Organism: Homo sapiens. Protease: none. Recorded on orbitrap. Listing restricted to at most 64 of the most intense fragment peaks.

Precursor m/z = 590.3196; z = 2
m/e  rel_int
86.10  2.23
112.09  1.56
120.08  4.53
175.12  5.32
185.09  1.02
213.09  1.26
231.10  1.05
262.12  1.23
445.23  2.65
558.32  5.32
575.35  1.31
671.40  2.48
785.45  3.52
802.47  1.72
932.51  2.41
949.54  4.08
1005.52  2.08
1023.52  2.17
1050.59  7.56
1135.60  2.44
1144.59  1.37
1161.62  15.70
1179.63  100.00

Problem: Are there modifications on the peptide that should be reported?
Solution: Nope.

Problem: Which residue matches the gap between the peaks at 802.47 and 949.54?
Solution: The gap is 147.07, which matches phenylalanine (F), residue mass 147.07.

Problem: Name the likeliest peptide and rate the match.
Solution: ETFNIIMRR
Confidence in the match: 99%
Other contenders: none

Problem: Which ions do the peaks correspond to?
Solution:
86.10 → Imm-L/I
112.09 → Imm-R-NH3
120.08 → Imm-F
175.12 → y1
213.09 → b2-H2O
231.10 → b2
445.23 → y3-NH3
558.32 → y4-NH3
575.35 → y4
671.40 → y5-NH3
785.45 → y6-NH3
802.47 → y6
932.51 → y7-NH3
949.54 → y7
1005.52 → b8
1050.59 → y8
1179.63 → precursor

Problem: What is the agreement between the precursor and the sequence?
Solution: Since the calculated m/z is 590.3188, the error works out to +1.4 ppm.